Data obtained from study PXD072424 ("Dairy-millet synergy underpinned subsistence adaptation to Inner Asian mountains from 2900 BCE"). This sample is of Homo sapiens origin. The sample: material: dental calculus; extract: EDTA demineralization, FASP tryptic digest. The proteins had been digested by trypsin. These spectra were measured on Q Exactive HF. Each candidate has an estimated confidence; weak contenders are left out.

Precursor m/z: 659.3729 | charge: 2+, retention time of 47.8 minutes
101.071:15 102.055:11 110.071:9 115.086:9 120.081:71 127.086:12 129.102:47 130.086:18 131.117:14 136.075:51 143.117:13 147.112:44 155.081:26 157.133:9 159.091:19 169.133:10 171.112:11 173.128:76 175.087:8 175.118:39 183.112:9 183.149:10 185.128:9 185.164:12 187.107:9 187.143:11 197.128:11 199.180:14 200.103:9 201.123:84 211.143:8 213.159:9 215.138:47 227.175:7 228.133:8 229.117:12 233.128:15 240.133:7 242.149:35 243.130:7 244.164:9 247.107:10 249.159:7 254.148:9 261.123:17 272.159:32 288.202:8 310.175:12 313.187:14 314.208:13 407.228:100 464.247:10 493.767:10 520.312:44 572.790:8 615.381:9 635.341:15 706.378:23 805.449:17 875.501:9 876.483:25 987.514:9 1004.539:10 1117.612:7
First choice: SLLQAVAN(deam)LPYK, probability 0.99
Molecular formula: C61H100N14O18 | Precursor error: -2.1 ppm | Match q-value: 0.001 | Taxon: Homo sapiens | Neutral mass: 1316.731 Da | Residues whose order the peaks leave open: S1-L2
Peak labels: 147.11 is y1, 310.18 is y2, 407.23 is y3, 520.31 is y4, 635.34 is y5, 706.38 is y6, 805.45 is y7, 876.48 is y8, 1004.54 is y9, 1117.61 is y10, 201.12 is b2, 314.21 is b3, 129.10 is y1-H2O, 130.09 is y1-NH3, 987.51 is y9-NH3, 183.11 is b2-H2O, 173.13 is a2, 143.12 is int. AV-CO, 171.11 is int. AV, 183.15 is int. LP-CO, 199.18 is int. LL-CO, 200.10 is int. QA, 211.14 is int. LP, 227.18 is int. LL, 229.12 is int. N(deam)L, 233.13 is int. PY-CO, 242.15 is int. LQ, 261.12 is int. PY, 313.19 is int. LQA, 101.07 is imm(Q), 136.08 is imm(Y)